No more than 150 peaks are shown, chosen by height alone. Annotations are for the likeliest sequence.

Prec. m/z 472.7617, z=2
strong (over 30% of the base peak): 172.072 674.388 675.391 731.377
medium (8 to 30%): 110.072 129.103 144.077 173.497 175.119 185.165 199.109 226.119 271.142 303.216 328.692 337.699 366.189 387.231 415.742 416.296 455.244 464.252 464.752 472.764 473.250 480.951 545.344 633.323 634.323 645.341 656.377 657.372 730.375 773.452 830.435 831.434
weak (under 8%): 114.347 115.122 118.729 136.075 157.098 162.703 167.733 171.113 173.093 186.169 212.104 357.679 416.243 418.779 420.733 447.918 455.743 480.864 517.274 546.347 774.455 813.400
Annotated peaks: 129.103 is int(GV-CO), 144.077 is a2, 157.098 is int(GV), 172.072 is b2, 175.119 is y1, 271.142 is b3, 303.216 is y2, 328.692 is y5-H2O 2+, 337.699 is y5 2+, 387.231 is y6 2+, 415.742 is y7 2+, 416.243 is y7 2+ iso1, 416.296 is y3, 464.252 is precursor-NH3 2+, 464.752 is precursor-NH3 2+ iso1, 472.764 is precursor 2+, 545.344 is y4, 546.347 is y4 iso1, 656.377 is y5-H2O, 657.372 is y5-NH3, 674.388 is y5, 675.391 is y5 iso1, 773.452 is y6, 774.455 is y6 iso1
First choice: NGVEEIKR
Probability correct: 0.99
Calculated monoisotopic mass: 943.5087 Da
Error: +0.2 ppm
Matched intensity: 58%
Bonds covered: 7 of 7
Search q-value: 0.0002
Organism: Homo sapiens
Residues whose order the peaks leave open: none

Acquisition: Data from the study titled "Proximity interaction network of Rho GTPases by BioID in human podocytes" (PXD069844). In terms of species, the sample is from Homo sapiens. Peptides were generated by digestion with trypsin. Which instrument? Orbitrap Fusion.